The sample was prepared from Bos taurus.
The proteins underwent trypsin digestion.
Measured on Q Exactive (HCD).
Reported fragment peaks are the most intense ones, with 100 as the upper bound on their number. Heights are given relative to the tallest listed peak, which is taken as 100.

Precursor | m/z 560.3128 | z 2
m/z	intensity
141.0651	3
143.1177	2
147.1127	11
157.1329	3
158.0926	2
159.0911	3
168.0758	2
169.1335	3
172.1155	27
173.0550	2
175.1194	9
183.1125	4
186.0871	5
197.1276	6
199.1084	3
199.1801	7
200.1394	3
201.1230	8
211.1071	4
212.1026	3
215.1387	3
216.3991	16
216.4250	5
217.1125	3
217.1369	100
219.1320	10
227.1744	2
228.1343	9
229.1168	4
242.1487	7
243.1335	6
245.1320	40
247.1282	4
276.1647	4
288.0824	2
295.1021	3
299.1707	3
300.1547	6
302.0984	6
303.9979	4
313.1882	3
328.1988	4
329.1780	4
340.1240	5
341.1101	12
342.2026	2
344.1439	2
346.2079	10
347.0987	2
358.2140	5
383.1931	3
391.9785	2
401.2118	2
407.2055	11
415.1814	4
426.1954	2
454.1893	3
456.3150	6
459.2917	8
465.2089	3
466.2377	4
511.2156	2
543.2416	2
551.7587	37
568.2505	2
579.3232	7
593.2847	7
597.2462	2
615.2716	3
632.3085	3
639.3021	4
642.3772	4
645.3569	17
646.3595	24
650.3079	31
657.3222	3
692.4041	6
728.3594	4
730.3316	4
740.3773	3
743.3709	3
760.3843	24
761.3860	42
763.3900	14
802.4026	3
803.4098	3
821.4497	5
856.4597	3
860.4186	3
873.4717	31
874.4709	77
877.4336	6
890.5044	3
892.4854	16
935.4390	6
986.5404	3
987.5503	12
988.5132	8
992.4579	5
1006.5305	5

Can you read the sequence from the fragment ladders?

The precursor has m/z 560.3128 and charge 2+, which gives a neutral mass of 1118.611 Da.

y ladder, starting at 19.018 for water plus a proton, read from the C-terminus:
y1 175.1194: +156.1016 = R
y3 466.2377: +291.1183 = a gap that could be Q + Y
y4 579.3232: +113.0855 = L/I
y5 692.4041: +113.0809 = L/I
y6 821.4497: +129.0456 = E
y7 892.4854: +71.0357 = A
y8 1006.5305: +114.0451 = N
From the last y ion to the intact peptide (MH+): 113.09 = L/I

Reading the b ions from the N-terminus, with a proton (1.007) as the start:
b2 228.1343: +227.1270 = a gap that could be A + R, or L/I + N, or Q + V
b3 299.1707: +71.0364 = A

That gives LNAELL[gap 291.1183]R; these steps do not settle the rest. Leu and Ile weigh the same, so both are written L.

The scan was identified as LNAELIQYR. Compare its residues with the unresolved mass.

Gap 291.1183 -> QY (291.122)
Peptide mass: 1118.608 Da (calculated).

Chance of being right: 0.99
Peak annotations: [(874.4709, "y7-H2O"), (892.4854, "y7"), (228.1343, "b2"), (175.1194, "y1"), (988.5132, "y8-H2O"), (579.3232, "y4"), (692.4041, "y5"), (821.4497, "y6"), (1006.5305, "y8"), (466.2377, "y3"), (211.1071, "b2-NH3"), (200.1394, "a2"), (299.1707, "b3"), (158.0926, "y1-NH3")]
Likely co-fragmented peptide: MLLDGEIQAK, 2+, precursor 559.30. Ions: y1 147.1127, b2 245.1320, y3 346.2079, b3 358.2140, y4 459.2917, y6 645.3569, y7 760.3843, y8 873.4717